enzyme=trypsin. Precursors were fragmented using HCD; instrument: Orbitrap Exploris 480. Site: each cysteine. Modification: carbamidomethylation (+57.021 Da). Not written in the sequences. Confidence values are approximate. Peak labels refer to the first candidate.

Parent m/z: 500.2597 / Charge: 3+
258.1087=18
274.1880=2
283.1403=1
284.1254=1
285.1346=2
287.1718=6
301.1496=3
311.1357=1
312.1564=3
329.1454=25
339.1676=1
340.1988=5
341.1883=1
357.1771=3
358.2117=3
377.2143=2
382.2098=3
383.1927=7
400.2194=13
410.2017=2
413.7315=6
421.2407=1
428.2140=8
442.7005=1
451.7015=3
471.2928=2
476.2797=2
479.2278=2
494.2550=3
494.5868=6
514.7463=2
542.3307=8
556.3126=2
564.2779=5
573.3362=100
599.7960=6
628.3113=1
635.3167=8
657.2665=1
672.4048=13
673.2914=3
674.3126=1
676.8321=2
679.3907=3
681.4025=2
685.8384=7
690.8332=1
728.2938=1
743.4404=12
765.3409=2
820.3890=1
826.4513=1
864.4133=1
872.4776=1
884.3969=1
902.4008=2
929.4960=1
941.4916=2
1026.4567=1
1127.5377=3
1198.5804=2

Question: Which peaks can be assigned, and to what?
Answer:
301.1496  int(TAAG)
340.1988  y6^2+
341.1883  y3-NH3
358.2117  y3
413.7315  y7^2+
471.2928  y4
479.2278  b9^2+
494.2550  parent-H2O^3+
494.5868  parent-NH3^3+
514.7463  b10^2+
542.3307  y5
564.2779  y10^2+
599.7960  y11^2+
628.3113  b12^2+
635.3167  y12^2+
676.8321  b13^2+
679.3907  y6
685.8384  y13^2+
820.3890  b8
826.4513  y7
941.4916  y8
1127.5377  y10
1198.5804  y11

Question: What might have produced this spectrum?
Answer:
- KTAAGEDFHAINPK [confident, 99%]
Likely co-fragmented peptide: AGEAVPVTTR, 2+, precursor 500.78. Ions: b3 258.1087, b4 329.1454, y3 377.2143, b5 428.2140, y5 573.3362, y6 672.4048, y7 743.4404